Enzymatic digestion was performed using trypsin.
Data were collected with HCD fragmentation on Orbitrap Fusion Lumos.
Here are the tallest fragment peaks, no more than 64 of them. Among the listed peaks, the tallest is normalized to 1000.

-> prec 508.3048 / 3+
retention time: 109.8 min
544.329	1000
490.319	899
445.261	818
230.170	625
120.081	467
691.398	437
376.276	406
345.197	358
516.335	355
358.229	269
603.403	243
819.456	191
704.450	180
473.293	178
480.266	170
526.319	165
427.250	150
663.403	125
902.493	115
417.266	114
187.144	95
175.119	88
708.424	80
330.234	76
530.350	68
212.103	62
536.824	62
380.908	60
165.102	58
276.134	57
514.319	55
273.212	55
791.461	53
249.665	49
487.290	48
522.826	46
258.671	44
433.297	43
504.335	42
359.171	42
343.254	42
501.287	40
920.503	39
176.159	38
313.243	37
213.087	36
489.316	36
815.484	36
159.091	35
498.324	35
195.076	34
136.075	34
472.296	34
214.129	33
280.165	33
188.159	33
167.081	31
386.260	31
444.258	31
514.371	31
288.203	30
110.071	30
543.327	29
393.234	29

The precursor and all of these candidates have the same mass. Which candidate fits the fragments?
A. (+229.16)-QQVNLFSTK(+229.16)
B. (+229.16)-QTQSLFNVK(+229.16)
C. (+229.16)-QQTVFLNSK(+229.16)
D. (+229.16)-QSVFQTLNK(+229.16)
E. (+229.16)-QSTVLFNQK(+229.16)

(D)
Matched b and y ions stand at 2 for A, 2 for B, 2 for C, 10 for D and 4 for E.

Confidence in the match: 99%
Peak labels:
120.081,imm. F
230.170,whole tag
276.134,internal FQ
330.234,a1
358.229,b1
376.276,y1
417.266,a2
427.250,b2-H2O
445.261,b2
473.293,y2-NH3
490.319,y2
516.335,a3
526.319,b3-H2O
544.329,b3
603.403,y3
663.403,a4
691.398,b4
704.450,y4
791.461,a5
815.484,y5-NH3
819.456,b5
902.493,b6-H2O
920.503,b6